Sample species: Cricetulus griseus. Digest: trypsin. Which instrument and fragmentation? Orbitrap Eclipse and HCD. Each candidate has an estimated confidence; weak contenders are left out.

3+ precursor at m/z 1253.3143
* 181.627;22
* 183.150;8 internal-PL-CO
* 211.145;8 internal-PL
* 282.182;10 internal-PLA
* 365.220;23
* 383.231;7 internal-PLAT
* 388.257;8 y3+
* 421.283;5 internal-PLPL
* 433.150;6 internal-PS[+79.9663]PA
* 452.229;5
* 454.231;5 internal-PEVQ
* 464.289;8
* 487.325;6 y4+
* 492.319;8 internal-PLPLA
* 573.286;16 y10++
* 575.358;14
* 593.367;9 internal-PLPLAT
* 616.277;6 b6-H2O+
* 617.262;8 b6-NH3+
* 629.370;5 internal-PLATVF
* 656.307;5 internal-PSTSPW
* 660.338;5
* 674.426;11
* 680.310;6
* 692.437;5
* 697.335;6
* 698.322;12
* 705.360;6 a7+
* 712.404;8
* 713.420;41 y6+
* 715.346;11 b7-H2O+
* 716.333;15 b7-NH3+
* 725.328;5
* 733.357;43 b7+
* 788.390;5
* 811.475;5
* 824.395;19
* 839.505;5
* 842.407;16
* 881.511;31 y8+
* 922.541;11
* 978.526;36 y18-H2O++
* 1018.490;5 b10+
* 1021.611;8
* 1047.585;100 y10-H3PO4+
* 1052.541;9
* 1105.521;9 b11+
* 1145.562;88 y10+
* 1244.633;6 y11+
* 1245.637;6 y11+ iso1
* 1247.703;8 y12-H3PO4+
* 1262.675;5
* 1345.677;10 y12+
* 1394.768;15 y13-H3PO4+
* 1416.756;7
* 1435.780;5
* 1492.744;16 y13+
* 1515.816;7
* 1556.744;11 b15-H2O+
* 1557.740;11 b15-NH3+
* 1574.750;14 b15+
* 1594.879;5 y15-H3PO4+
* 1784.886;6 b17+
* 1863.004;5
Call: TSSLMNVPSTSPWSVPLPLATVFTVPS[+79.9663]PAPEVQLK
Assignment confidence: 90%
PTMs: phosphorylation on S27; Elemental formula: C169H270N39O53PS; Monoisotopic mass: 3756.9090 Da; Measured neutral mass: 3756.921 Da